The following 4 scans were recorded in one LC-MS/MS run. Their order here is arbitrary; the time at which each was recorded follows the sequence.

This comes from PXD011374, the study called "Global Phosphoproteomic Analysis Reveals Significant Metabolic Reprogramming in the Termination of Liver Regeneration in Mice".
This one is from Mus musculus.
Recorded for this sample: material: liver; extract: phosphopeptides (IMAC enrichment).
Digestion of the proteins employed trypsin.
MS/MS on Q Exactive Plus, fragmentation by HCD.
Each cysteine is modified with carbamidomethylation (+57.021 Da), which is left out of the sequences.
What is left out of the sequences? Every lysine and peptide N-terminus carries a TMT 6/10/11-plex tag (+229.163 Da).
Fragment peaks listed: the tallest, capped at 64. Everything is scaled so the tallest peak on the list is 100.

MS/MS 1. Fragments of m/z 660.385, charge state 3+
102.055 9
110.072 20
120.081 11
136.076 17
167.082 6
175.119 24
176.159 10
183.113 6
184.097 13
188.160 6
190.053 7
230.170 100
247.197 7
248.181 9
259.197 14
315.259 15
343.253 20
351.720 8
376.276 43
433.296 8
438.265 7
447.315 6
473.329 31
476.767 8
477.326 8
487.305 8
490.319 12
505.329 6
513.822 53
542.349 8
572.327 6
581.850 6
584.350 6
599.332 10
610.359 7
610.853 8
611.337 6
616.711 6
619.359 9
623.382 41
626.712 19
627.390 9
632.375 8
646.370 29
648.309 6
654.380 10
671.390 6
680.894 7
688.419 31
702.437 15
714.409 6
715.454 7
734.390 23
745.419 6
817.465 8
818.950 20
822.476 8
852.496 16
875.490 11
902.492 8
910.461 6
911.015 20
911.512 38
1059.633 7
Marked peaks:
| m/z | ion |
|---|---|
| 102.055 | imm E |
| 120.081 | imm F |
| 230.170 | intact tag |
| 315.259 | a1 |
| 343.253 | b1 |
| 376.276 | y1 |
| 433.296 | y2 |
| 490.319 | b2 |
| 581.850 | b6²⁺ |
| 619.359 | b3 |
| 623.382 | y8²⁺ |
| 646.370 | b7²⁺ |
| 654.380 | parent-H2O³⁺ |
| 671.390 | y5-NH3 |
| 680.894 | y9²⁺ |
| 688.419 | y5 |
| 734.390 | b4 |
| 745.419 | b9²⁺ |
| 817.465 | y6 |
| 818.950 | y11²⁺ |
Putative peptide: IFEDAKEPTGGK [99%]
tR = 43.5 min

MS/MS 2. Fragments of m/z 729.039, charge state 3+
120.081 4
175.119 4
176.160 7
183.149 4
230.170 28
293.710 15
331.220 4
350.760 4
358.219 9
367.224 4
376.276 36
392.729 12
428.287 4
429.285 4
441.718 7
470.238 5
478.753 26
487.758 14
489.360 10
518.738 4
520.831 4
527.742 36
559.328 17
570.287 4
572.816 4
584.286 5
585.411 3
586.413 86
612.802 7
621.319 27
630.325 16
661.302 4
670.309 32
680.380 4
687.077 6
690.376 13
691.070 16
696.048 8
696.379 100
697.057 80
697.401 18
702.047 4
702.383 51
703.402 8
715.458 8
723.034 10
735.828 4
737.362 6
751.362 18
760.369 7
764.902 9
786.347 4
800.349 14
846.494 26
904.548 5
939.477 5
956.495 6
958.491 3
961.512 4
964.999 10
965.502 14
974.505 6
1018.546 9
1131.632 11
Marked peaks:
| m/z | ion |
|---|---|
| 230.170 | intact tag |
| 293.710 | y3²⁺ |
| 331.220 | b1 |
| 358.219 | b4²⁺ |
| 376.276 | y1 |
| 392.729 | b5-H3PO4²⁺ |
| 441.718 | b5²⁺ |
| 478.753 | b7-H3PO4²⁺ |
| 489.360 | y2 |
| 518.738 | b7-H2O²⁺ |
| 527.742 | b7²⁺ |
| 559.328 | b3 |
| 584.286 | b8²⁺ |
| 586.413 | y3 |
| 621.319 | b10-H3PO4²⁺ |
| 661.302 | b10-H2O²⁺ |
| 670.309 | b10²⁺ |
| 696.379 | parent-H3PO4³⁺ |
| 715.458 | y4 |
| 723.034 | parent-H2O³⁺ |
| 735.828 | b11²⁺ |
| 751.362 | b12-H3PO4²⁺ |
| 764.902 | y12-H3PO4²⁺ |
| 800.349 | b12²⁺ |
| 846.494 | y5 |
| 956.495 | b7-H3PO4 |
| 1018.546 | y7 |
| 1131.632 | y8 |
Putative peptide: TLDRS(+79.97)GDLGDMEPLK [99%]
tR = 48.8 min

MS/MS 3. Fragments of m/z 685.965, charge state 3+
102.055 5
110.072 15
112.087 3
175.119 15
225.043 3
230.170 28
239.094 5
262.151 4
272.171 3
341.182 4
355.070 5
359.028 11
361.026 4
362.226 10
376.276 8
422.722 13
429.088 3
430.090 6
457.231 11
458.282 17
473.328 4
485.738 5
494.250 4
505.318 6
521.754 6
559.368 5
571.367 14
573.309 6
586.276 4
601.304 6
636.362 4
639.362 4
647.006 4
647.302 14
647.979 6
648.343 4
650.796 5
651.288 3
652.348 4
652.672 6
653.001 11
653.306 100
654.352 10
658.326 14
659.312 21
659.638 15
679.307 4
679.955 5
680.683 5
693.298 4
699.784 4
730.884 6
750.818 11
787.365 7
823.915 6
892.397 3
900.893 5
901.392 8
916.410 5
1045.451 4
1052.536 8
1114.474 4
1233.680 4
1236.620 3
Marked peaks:
| m/z | ion |
|---|---|
| 102.055 | imm E |
| 112.087 | imm R-NH3 |
| 175.119 | y1 |
| 230.170 | intact tag |
| 422.722 | b5²⁺ |
| 457.231 | b6-H3PO4²⁺ |
| 458.282 | b2 |
| 521.754 | b7-H3PO4²⁺ |
| 573.309 | b3 |
| 586.276 | b8-H3PO4²⁺ |
| 601.304 | y5 |
| 650.796 | b9-H3PO4²⁺ |
| 653.306 | parent-H3PO4³⁺ |
| 658.326 | y6 |
| 679.307 | b10-H3PO4²⁺ |
| 679.955 | parent-H2O³⁺ |
| 693.298 | y12-H3PO4²⁺ |
| 699.784 | b9²⁺ |
| 750.818 | y13-H3PO4²⁺ |
| 787.365 | y7 |
| 892.397 | b14-H3PO4²⁺ |
| 916.410 | y8 |
| 1045.451 | y9 |
| 1114.474 | y10-H3PO4 |
Putative peptide: IDDRDS(+79.97)EEEGPSNQR [99%]
tR = 28.4 min

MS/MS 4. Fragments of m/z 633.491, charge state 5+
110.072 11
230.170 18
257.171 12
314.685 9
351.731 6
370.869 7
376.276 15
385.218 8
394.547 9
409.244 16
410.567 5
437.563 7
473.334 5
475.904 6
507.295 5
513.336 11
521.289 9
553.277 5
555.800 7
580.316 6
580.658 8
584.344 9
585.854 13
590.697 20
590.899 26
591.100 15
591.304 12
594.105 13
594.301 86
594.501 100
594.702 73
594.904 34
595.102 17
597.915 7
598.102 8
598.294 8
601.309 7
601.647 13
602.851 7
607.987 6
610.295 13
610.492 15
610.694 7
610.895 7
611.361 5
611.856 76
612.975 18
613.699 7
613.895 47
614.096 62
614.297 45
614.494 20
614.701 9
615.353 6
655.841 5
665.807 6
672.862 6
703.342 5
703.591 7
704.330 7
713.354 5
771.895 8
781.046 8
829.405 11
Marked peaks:
| m/z | ion |
|---|---|
| 110.072 | imm H |
| 230.170 | intact tag |
| 257.171 | y2²⁺ |
| 314.685 | y3²⁺ |
| 351.731 | b2²⁺ |
| 376.276 | y1 |
| 409.244 | b3²⁺ |
| 410.567 | y6³⁺ |
| 513.336 | y2 |
| 521.289 | b5²⁺ |
| 555.800 | b6-H3PO4²⁺ |
| 613.895 | parent-H3PO4⁵⁺ |
| 614.096 | parent-H3PO4⁵⁺ isotope |
| 614.297 | parent-H3PO4⁵⁺ 2nd isotope |
| 614.494 | parent-H3PO4⁵⁺ 3rd isotope |
| 615.353 | y6²⁺ |
| 655.841 | b8-H3PO4²⁺ |
| 672.862 | y7²⁺ |
| 713.354 | b9-H3PO4²⁺ |
| 771.895 | y9-H3PO4²⁺ |
| 829.405 | y10-H3PO4²⁺ |
Putative peptide: KDDSHS(+79.97)AEDS(+79.97)EDEKDDHK [90%] / KDDS(+79.97)HSAEDS(+79.97)EDEKDDHK [5%]
tR = 26.5 min